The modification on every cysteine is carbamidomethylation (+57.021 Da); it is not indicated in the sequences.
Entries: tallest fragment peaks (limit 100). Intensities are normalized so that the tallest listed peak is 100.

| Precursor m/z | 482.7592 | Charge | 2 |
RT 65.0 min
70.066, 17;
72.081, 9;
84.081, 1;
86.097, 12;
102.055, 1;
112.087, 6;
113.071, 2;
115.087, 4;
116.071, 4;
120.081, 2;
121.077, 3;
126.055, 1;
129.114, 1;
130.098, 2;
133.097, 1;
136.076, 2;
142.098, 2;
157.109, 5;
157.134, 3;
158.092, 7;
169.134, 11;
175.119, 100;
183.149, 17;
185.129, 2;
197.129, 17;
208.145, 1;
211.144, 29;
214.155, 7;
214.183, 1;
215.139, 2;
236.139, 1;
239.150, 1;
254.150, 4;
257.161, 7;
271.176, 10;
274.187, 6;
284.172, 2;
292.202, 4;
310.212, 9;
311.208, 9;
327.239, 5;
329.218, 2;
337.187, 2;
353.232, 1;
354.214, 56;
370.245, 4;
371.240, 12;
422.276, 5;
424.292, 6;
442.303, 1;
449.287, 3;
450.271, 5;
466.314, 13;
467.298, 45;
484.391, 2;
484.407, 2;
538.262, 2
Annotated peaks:
175.119 → y1 +R
538.262 → y4 +FSE
185.129 → b2 +LA
157.109 → y1-H2O
158.092 → y1-NH3
157.134 → a2
86.097 → imm. L/I
102.055 → imm. E
112.087 → imm. R-NH3
120.081 → imm. F
129.114 → imm. R
Top candidate: LAEIFSER
Match confidence: tentative, 50%
Neutral mass: 963.504 Da

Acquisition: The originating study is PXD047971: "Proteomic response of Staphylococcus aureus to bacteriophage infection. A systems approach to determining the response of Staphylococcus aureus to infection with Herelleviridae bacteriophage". The biological source of the sample is Staphylococcus aureus. Recorded for this sample: strain: SA191REV (sequence type 239); material: cells; medium: LB. Proteolytic enzyme: trypsin. What were the spectra measured on? Q Exactive HF.